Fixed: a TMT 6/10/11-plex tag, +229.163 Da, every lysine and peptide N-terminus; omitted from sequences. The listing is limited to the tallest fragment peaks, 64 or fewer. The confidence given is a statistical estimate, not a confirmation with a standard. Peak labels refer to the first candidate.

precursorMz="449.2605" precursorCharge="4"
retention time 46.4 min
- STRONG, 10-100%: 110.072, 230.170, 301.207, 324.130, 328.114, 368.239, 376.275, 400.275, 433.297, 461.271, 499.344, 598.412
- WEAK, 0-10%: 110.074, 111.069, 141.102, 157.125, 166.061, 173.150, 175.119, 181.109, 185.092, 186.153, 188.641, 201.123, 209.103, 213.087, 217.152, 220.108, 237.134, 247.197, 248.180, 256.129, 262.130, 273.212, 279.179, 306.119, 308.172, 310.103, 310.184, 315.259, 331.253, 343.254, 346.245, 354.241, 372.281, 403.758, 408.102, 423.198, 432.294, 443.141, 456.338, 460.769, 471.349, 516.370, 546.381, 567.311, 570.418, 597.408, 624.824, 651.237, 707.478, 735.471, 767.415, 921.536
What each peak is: 376.28 [y1], 188.64 [y1^2], 433.30 [y2], 217.15 [y2^2], 546.38 [y3], 301.21 [b1], 400.28 [b2], 499.34 [b3], 598.41 [b4], 735.47 [b5], 368.24 [b5^2], 403.76 [b6^2], 921.54 [b7], 461.27 [b7^2], 567.31 [b9^2], 624.82 [b10^2], 273.21 [a1], 372.28 [a2], 471.35 [a3], 570.42 [a4], 707.48 [a5], 181.11 [int HA-CO], 185.09 [int DP-CO], 209.10 [int HA], 213.09 [int DP], 237.13 [int VH], 308.17 [int VHA], 324.13 [int HAD], 328.11 [int DPD], 423.20 [int VHAD], 443.14 [int DPDD], 110.07 [imm. H], 230.17 [intact tag]
Likeliest peptide: AVVVHADPDDLGK (confidence 0.99)
Mods: only the fixed ones; Calculated monoisotopic mass: 1793.0089 Da; Mass error: +2.2 ppm; Share of listed intensity explained: 90%; Backbone bonds with an ion: 11 of 12; Protein match: Superoxide dismutase [Cu-Zn] (SODCC, Q02610); Taxon: Pisum sativum; Order not shown by the fragments: P8-D9

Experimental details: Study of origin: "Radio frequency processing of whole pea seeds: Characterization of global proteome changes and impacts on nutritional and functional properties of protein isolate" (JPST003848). The sample was sourced from Lathyrus oleraceus subsp. oleraceus. Recorded for this sample: material: seed protein isolate. The proteins underwent trypsin digestion. Tandem mass spectra were obtained on Q Exactive by means of HCD fragmentation.